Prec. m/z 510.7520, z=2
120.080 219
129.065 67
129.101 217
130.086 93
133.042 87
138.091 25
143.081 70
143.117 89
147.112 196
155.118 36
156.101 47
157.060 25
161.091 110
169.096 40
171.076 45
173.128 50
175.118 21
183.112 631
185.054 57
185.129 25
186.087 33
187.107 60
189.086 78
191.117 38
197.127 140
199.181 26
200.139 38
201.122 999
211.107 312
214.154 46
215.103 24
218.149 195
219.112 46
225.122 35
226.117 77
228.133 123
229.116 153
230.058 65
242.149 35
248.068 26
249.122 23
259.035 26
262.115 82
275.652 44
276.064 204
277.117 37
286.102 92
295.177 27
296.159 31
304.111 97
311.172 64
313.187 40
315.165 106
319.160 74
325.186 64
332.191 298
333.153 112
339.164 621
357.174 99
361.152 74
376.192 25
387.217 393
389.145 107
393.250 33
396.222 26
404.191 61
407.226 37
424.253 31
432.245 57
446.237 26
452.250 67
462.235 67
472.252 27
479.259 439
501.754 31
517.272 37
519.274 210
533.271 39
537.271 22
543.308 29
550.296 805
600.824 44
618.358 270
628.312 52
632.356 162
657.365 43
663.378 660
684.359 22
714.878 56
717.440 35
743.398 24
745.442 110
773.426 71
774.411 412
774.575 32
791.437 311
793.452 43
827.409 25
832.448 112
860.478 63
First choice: C[Carbamidomethyl]DIISIGDK
Estimated probability: 90%
Mods: carbamidomethylation on C1
Monoisotopic mass: 1019.4957 Da
Precursor error: -6.2 ppm
Intensity explained: 14%
Cleavages seen: 7 of 8
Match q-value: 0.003
Protein: Exosome complex component CSL4 homolog (exos-1, Q9XXD2)
Organism: Caenorhabditis elegans
Marked peaks:
mz,ion
129.101,y1-H2O
130.086,y1-NH3
133.042,a1
147.112,y1
248.068,a2
276.064,b2
319.160,y3
361.152,a3
389.145,b3
432.245,y4
501.754,prec-H2O++
519.274,y5
632.356,y6
745.442,y7
860.478,y8

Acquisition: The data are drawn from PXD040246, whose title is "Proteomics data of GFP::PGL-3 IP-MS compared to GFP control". Derived from Caenorhabditis elegans. Sample details: material: embryos; treatment: heat stress (26 °C); extract: GFP-Trap immunoprecipitation. Enzyme: trypsin. Which instrument and fragmentation? Orbitrap Exploris 480 and HCD.